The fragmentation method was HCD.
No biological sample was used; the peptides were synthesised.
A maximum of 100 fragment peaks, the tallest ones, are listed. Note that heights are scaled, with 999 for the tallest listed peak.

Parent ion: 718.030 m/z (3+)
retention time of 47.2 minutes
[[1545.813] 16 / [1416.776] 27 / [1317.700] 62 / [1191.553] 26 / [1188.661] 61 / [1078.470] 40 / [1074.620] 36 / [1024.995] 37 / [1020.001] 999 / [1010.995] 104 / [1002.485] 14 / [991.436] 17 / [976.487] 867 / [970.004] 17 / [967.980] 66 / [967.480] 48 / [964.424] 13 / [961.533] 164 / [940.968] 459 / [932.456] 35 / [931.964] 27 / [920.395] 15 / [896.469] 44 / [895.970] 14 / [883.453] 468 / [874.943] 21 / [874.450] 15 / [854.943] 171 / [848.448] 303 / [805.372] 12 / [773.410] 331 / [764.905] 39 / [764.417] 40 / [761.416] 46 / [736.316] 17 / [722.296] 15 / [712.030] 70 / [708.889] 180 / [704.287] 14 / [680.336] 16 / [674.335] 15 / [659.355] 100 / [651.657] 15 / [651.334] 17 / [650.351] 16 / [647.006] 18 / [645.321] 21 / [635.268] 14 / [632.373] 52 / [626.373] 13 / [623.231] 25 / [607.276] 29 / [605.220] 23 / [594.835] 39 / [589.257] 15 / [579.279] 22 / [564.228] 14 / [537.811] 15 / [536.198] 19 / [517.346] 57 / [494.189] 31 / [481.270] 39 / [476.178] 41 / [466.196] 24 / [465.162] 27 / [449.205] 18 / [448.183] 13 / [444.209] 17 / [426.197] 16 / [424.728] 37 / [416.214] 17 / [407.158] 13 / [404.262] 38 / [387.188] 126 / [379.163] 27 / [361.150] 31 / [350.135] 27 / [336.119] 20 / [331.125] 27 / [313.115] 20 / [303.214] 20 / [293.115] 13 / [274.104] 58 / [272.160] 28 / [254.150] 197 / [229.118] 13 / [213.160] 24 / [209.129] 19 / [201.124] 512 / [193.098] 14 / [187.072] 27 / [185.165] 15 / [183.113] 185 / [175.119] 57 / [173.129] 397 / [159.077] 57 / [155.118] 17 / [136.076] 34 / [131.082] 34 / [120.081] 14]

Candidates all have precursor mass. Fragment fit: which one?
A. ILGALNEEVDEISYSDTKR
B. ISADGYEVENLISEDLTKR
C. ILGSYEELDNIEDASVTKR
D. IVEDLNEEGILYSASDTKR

Answer: B (ISADGYEVENLISEDLTKR). Matched b and y ion counts: 4 for A, 34 for B, 4 for C and 5 for D.

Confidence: confident
Peak annotations: {"1020.00": "y18^2", "976.49": "y17^2", "201.12": "b2", "883.45": "y15^2", "940.97": "y16^2", "173.13": "a2", "773.41": "y13^2", "848.45": "y7", "254.15": "b3-H2O", "183.11": "b2-H2O", "708.89": "y12^2", "854.94": "y14^2", "961.53": "y8", "387.19": "b4", "1011.00": "y18-H2O^2", "659.36": "y11^2", "712.03": "precursor-H2O^3", "967.98": "y17-NH3^2", "1317.70": "y11", "1188.66": "y10", "274.10": "internal SAD", "159.08": "internal SA", "517.35": "y4", "175.12": "y1", "632.37": "y5", "967.48": "y17-H2O^2", "761.42": "y6", "1078.47": "b10", "594.84": "y10^2", "481.27": "y8^2", "404.26": "y3", "424.73": "y7^2", "1074.62": "y9", "932.46": "y16-NH3^2", "136.08": "Y immonium", "131.08": "internal SA-CO", "607.28": "b6", "272.16": "b3", "331.13": "internal SADG", "187.07": "internal AD", "1416.78": "y12", "465.16": "internal DGYE", "931.96": "y16-H2O^2", "350.14": "internal GYE", "1191.55": "b11", "579.28": "a6", "874.94": "y15-NH3^2", "303.21": "y2", "336.12": "internal DGY", "449.21": "internal GYEV", "736.32": "b7", "444.21": "b5", "416.21": "y7-NH3^2", "680.34": "y18^3", "650.35": "y11-H2O^2", "426.20": "b5-H2O", "1545.81": "y13", "874.45": "y15-H2O^2", "537.81": "y9^2", "589.26": "b6-H2O", "407.16": "internal ADGY", "293.12": "internal YE", "964.42": "b9", "229.12": "internal EV"}